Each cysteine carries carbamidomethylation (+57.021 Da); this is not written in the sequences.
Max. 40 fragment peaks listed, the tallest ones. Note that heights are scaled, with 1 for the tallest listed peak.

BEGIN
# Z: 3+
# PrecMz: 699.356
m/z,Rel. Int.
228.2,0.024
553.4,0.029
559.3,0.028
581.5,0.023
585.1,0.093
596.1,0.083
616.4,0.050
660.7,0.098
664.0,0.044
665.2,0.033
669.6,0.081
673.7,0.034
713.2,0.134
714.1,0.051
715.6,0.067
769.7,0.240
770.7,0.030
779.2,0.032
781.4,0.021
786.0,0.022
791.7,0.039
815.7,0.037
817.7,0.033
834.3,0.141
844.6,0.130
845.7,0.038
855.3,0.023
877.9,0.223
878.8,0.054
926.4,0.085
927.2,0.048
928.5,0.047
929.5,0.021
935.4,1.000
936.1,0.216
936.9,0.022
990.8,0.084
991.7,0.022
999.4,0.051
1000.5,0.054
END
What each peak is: no assignments
Call: unknown

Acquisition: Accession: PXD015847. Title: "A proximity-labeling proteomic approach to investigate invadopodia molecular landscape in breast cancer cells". The sample derives from Homo sapiens. Sample conditions: strain: MDA-MB-231; material: cells; extract: avidin pulldown of biotinylated proteins. The enzyme used for digestion was trypsin. These spectra were measured on LTQ Orbitrap Velos. Fragment masses are of low resolution, good to about 0.5 m/z.